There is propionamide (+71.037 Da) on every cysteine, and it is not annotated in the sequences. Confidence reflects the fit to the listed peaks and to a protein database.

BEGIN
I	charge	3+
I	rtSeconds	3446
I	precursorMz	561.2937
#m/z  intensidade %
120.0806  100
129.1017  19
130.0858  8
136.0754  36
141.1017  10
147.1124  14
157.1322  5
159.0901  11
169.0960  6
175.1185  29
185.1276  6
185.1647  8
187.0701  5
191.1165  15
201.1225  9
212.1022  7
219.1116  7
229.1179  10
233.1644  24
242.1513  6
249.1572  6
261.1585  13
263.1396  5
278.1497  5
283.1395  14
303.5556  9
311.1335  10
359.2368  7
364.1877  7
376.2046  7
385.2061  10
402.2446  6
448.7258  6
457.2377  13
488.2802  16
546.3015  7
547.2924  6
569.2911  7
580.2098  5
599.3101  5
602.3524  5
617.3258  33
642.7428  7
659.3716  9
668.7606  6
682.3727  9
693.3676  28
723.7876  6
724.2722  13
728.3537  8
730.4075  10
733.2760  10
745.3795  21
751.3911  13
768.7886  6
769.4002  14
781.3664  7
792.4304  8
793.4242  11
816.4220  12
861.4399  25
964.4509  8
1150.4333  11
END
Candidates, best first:
1. SPLQE[Methyl]LSPAQEEALR, probability 0.80
Measured neutral mass: 1680.859 Da
Peak assignments: 175.1185: y1, 359.2368: y3, 488.2802: y4, 617.3258: y5, 745.3795: y6, 816.4220: y7, 457.2377: y8(2+), 569.2911: b5, 682.3727: b6, 769.4002: b7, 599.3101: y5-H2O, 728.3537: y6-NH3, 364.1877: y6-H2O(2+), 448.7258: y8-NH3(2+), 751.3911: b7-H2O, 385.2061: LQE[Methyl] internal

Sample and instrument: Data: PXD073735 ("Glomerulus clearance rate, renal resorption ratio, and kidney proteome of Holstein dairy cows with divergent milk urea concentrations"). organism=Bos taurus. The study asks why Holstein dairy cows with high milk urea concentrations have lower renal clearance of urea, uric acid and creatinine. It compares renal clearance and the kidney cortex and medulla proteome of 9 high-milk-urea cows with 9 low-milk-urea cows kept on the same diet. Sample conditions: strain: German Holstein; material: kidney cortex and medulla; medium: total mixed ration, 15% crude protein. Digestion was done with trypsin. Measured on Q Exactive HF.